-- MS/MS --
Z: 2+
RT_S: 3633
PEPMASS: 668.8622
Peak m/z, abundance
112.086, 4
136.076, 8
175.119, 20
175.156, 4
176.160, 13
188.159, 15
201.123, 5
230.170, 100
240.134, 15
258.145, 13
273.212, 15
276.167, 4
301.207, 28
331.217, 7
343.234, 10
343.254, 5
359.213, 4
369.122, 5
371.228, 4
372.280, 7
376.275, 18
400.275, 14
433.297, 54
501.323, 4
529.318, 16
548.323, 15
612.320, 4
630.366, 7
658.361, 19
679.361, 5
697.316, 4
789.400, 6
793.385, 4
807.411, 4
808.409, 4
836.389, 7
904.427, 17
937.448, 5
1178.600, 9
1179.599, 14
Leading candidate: (tmt)-AVEEMN(deam)GK(tmt) (0.99)
PTMs: a TMT 6/10/11-plex tag on the N-terminus, deamidation on N6 and a TMT 6/10/11-plex tag on K8 | Error: -0.9 ppm | Matched intensity: 64% | Protein match: Polyadenylate-binding protein 4 (PABPC4, Q13310) | Residues: 247-254 | Measured neutral mass: 1335.710 Da | Residues the ladder does not order: none
Peak annotations: {"cleaved tag": 230.170, "y2": 433.297, "b1": 301.207, "b4": 658.361, "y1": 376.275, "b6": 904.427, "b3": 529.318, "a1": 273.212, "y3": 548.323, "b2": 400.275, "a2": 372.280, "a4": 630.366, "b5": 789.400, "y4": 679.361, "y6": 937.448, "a3": 501.323, "y5": 808.409}

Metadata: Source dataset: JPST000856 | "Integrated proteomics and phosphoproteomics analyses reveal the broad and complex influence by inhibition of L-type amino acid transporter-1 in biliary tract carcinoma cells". The origin of the sample is Homo sapiens. The sample: strain: KKU-213; material: biliary tract cancer cells; extract: whole proteome. Protein cleavage by trypsin. Tandem mass spectra were obtained on Q Exactive.